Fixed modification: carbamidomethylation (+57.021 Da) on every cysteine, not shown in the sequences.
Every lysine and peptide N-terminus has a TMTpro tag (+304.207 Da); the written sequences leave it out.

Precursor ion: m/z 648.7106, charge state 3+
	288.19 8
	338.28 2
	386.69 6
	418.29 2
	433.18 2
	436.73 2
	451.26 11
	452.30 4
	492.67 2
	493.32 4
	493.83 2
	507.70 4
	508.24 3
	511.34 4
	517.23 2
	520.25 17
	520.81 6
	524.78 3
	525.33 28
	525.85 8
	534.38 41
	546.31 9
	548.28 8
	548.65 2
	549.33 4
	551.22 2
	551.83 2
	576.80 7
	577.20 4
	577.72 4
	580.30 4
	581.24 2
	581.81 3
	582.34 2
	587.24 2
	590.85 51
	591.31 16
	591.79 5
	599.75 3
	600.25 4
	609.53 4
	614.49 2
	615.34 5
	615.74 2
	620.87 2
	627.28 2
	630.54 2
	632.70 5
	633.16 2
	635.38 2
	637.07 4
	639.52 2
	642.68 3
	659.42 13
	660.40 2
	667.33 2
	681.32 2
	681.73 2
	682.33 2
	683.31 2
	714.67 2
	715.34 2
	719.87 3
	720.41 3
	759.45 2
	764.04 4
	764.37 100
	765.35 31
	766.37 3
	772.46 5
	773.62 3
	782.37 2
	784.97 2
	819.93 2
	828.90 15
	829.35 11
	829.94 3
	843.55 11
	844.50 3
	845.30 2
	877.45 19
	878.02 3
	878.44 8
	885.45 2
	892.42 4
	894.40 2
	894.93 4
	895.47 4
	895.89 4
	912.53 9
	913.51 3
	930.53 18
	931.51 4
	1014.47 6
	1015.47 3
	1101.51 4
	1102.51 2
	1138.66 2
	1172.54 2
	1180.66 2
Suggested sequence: QILIASHLPSYELR (99%)
Modified residues: only the fixed ones
Chemical formula: C83[13C]7H147N21[15N]2O24
Calculated mass: 1943.1165 Da
Precursor mass error: -3.3 ppm
Matched intensity: 60%
Bonds covered: 11 of 13
Source protein: Acetyl-CoA carboxylase 2 (ACACB, O00763)
Residues: 1226-1239
Measured neutral mass: 1943.110 Da
Assigned peaks: {"y2": 288.19, "b1": 433.18, "y8²⁺": 507.70, "b7-H2O²⁺": 525.33, "b7²⁺": 534.38, "b2": 546.31, "y9²⁺": 551.22, "y4": 580.30, "b8²⁺": 590.85, "b3": 659.42, "b3 13C": 660.40, "y5": 667.33, "y6": 764.37, "y6 13C": 765.35, "b4": 772.46, "b4 13C": 773.62, "b12²⁺": 828.90, "b5": 843.55, "b5 13C": 844.50, "y7": 877.45, "b6-H2O": 912.53, "b6": 930.53, "b6 13C": 931.51, "y8": 1014.47, "y8 13C": 1015.47, "y9": 1101.51, "y9 13C": 1102.51, "y10": 1172.54, "b8": 1180.66}

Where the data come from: Sampled organism(s): Homo sapiens. The sample: strain: Ramos; material: cells; extract: streptavidin enrichment of probe-labelled proteins (protein-directed ABPP); method: TMT multiplex, MS3, Orbitrap; multiplexed conditions: DMSO or competitors FWG-1A, FWG-1B, FWG-2A, FWG-2B (50 µM, 3 h) followed by alkyne probes FWG-3A, FWG-3B, FWG-4A, FWG-4B (10 µM, 1 h); fraction: 09. Digestion of the proteins employed trypsin. Tandem mass spectra were obtained by CID. Low-resolution MS/MS; allow 0.5 m/z on fragment masses.